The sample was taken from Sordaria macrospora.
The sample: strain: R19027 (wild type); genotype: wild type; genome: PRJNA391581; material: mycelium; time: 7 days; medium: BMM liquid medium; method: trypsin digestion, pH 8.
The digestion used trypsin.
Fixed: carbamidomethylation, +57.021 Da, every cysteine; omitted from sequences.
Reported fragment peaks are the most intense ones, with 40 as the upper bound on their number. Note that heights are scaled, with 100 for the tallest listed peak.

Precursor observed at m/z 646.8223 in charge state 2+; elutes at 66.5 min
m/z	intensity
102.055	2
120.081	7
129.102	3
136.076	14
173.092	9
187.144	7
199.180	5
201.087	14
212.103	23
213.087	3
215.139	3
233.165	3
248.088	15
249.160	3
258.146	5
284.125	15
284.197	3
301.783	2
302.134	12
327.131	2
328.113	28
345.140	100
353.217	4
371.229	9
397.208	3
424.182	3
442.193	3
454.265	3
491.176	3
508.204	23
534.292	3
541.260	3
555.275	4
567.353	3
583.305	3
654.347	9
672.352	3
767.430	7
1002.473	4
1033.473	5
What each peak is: 248.088 [y2], 345.140 [y3], 508.204 [y4], 201.087 [b2], 302.134 [b3], 672.352 [b7], 327.131 [y3-H2O], 328.113 [y3-NH3], 491.176 [y4-NH3], 284.125 [b3-H2O], 397.208 [b4-H2O], 555.275 [b6-H2O], 654.347 [b7-H2O], 767.430 [b8-H2O], 173.092 [a2], 187.144 [int. TI-CO], 212.103 [int. PN], 215.139 [int. TI], 258.146 [int. SAV], 284.197 [int. AVL], 371.229 [int. ISAV], 102.055 [immonium E], 136.076 [immonium Y]
Assignment: AETISAVLYPND 0.99
Elemental formula: C57H89N13O21; Precursor mass error: +0.3 ppm; Intensity explained: 84%; Bond coverage: 6 of 11; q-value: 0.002; Organism: Sordaria macrospora; Observed mass: 1291.630 Da; Specificity: one end was not made by the enzyme; Residues the ladder does not order: A1-E2, I4-V7, N11-D12